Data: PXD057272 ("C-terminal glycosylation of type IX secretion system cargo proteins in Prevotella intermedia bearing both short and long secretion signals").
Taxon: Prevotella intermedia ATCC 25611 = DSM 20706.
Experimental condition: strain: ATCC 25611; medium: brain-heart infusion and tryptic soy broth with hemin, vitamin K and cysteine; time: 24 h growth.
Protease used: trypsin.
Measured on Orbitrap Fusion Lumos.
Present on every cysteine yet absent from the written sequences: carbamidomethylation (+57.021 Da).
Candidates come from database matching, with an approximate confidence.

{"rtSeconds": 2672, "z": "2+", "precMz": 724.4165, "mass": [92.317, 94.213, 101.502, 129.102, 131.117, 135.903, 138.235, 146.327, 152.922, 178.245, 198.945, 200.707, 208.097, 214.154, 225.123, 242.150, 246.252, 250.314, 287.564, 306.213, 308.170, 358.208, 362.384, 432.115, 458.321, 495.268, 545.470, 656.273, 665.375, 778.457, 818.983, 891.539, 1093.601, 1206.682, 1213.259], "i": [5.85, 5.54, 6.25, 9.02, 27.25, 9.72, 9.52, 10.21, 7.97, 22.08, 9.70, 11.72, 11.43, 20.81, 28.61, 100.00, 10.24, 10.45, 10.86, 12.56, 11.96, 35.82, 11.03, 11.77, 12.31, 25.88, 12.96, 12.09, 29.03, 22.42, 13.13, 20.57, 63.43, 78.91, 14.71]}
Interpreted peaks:
- 242.150: b_2
- 1206.682: y_11
- 1093.601: y_10
- 358.208: y_3
- 665.375: y_6
- 225.123: b_2-NH3
- 495.268: y_4
- 778.457: y_7
- 214.154: a_2
- 891.539: y_8
- 308.170: internal-GIH
- 129.102: y_1-H2O
Call: IQISDLLGIHPNK
Probability: 99%
Modified residues: none
Chemical formula: C65H110N18O19
Calculated mass: 1446.8195 Da
Explained intensity: 62%
Bond coverage: 7 of 12
Residues the ladder does not order: I1-Q2, S4-D5, G8-I9, P11-K13